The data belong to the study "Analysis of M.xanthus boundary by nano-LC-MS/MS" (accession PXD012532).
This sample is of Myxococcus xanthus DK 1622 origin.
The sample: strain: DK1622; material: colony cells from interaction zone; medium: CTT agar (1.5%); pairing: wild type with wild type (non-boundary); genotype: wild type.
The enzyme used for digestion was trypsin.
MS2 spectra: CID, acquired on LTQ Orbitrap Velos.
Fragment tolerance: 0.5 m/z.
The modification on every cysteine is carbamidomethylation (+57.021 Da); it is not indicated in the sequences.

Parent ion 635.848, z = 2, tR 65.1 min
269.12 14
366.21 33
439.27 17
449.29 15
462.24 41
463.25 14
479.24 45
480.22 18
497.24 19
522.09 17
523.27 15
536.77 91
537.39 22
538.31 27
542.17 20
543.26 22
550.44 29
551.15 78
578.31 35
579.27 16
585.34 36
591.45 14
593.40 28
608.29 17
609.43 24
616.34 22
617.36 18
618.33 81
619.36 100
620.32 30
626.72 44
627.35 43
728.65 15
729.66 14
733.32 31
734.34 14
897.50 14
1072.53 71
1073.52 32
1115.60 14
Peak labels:
  269.12 y2 +LH
  366.21 y3 +P
  480.22 y4 +N
  537.39 y5 +G
  733.32 y7 +VP
  1072.53 y10 +PEL
  536.77 y10^2+
  585.34 y11^2+ +P
  538.31 b5
  1115.60 b11
  462.24 y4-H2O
  616.34 y6-H2O
  619.36 b6-H2O
  626.72 precursor-H2O^2+
  620.32 b6-H2O isotope
  1073.52 y10 isotope
Call: TPPELVPGNPLH
Posterior probability: 99%
Not ruled out: nothing close
Explained intensity: 50%; Backbone bonds with an ion: 8 of 11; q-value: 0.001; Protein: Molybdopterin oxidoreductase, iron-sulfur binding subunit (MXAN_6079, Q1CZF9); Specificity: one end was not made by the enzyme